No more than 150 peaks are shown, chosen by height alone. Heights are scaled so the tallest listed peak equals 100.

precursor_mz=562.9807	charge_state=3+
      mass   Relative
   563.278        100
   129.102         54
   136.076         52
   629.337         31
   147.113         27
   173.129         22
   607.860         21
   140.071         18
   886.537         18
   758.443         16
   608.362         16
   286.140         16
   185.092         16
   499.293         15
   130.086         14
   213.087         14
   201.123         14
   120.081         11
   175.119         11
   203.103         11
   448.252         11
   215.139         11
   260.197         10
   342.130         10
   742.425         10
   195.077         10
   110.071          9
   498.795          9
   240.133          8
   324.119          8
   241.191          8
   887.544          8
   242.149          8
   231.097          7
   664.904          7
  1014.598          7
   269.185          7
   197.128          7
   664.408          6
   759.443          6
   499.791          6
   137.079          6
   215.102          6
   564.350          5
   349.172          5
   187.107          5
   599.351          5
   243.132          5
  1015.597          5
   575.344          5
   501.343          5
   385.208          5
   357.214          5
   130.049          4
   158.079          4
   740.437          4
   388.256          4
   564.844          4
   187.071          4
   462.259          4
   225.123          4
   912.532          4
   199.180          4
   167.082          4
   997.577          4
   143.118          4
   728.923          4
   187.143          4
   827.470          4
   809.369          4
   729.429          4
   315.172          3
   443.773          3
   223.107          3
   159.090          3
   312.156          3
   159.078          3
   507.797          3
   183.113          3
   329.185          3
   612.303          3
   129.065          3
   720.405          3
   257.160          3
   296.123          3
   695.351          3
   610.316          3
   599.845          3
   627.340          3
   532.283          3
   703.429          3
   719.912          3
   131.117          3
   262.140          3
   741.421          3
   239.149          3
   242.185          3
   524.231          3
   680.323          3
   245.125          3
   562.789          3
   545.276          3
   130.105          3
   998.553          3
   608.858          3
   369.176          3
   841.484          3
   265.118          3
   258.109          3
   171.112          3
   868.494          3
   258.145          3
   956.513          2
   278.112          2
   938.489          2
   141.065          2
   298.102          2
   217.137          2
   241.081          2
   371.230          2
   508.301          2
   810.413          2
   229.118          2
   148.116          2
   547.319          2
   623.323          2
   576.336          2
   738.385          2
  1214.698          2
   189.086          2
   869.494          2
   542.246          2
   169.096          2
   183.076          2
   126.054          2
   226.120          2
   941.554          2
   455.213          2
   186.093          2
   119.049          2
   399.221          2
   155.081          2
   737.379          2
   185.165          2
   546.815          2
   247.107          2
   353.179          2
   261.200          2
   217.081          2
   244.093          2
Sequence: ETELSLQKEQLQLK [0.99]
Elemental formula: C73H127N19O26
Monoisotopic mass: 1685.9200 Da
Mass error: +0.2 ppm
Matched intensity: 36%
Cleavages seen: 10 of 13
Source protein: Tripartite motif-containing protein 29 (TRIM29, Q14134)
Position in protein: 268-281
Precursor neutral mass: 1685.920 Da
Order taken from the database: E1-T2, S5-L6, E9-Q10
Explained peaks:
147.113,y1
260.197,y2
388.256,y3
501.343,y4
758.443,y6
886.537,y7
443.773,y7(2+)
1014.598,y8
507.797,y8(2+)
607.860,y10(2+)
664.408,y11(2+)
728.923,y12(2+)
231.097,b2
129.102,y1-H2O
130.086,y1-NH3
242.185,y2-H2O
371.230,y3-NH3
740.437,y6-H2O
741.421,y6-NH3
997.577,y8-NH3
498.795,y8-H2O(2+)
499.293,y8-NH3(2+)
599.351,y10-NH3(2+)
719.912,y12-H2O(2+)
720.405,y12-NH3(2+)
213.087,b2-H2O
342.130,b3-H2O
455.213,b4-H2O
542.246,b5-H2O
203.103,a2
329.185,internal-SLQ
130.105,y1-H2O 13C
148.116,y1 13C
261.200,y2 13C
499.791,y8-NH3(2+) 13C
508.301,y8(2+) 13C
608.362,y10(2+) 13C
608.858,y10(2+) 13C2
664.904,y11(2+) 13C
729.429,y12(2+) 13C
759.443,y6 13C
887.544,y7 13C
1015.597,y8 13C

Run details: This sample is of Homo sapiens origin. The sample: material: integrin adhesion complexes from keratinocytes; time: 72 h culture; extract: DTBP-crosslinked integrin adhesion complex isolation, in-gel trypsin digestion. The proteins were cleaved with trypsin. The measurements were made on Q Exactive HF.